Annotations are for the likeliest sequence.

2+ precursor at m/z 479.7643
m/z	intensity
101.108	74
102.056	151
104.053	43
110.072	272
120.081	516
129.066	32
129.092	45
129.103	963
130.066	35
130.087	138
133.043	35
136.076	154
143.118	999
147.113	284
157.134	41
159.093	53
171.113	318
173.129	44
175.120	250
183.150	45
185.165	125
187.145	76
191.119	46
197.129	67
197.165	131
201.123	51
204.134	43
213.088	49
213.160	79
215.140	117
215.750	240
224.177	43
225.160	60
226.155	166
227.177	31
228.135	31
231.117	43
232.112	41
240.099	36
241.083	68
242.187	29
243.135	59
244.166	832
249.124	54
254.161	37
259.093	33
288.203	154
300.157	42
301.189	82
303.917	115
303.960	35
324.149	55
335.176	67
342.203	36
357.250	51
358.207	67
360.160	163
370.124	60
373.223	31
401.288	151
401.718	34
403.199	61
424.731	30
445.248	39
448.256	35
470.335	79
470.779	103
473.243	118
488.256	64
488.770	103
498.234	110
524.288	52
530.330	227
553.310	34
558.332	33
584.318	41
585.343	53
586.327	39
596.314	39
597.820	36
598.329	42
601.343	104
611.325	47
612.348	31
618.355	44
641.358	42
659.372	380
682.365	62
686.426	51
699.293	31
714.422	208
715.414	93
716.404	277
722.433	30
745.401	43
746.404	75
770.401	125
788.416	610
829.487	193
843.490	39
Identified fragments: 175.120 (y1 +R); 288.203 (y2 +L); 401.288 (y3 +L); 530.330 (y4 +E); 659.372 (y5 +E); 788.416 (y6 +E); 171.113 (b2 +GL); 300.157 (b3 +E); 641.358 (y5-H2O); 770.401 (y6-H2O); 143.118 (a2); 102.056 (immonium E)
Assignment: GLEEELLR, 0.99
Mods: none; Share of listed intensity explained: 29%; Backbone bonds with an ion: 6 of 7; Source protein: Transcription elongation factor A protein 3 (Tcea3, P23881); Residues: 2-9; Order taken from the database: G1-L2

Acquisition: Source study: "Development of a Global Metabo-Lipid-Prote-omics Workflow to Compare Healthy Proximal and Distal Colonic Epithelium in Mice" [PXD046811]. Sample species: Mus musculus. Sample details: genotype: wild type; health: healthy. Protease: trypsin. Tandem mass spectra were obtained on Q Exactive HF-X by means of HCD fragmentation.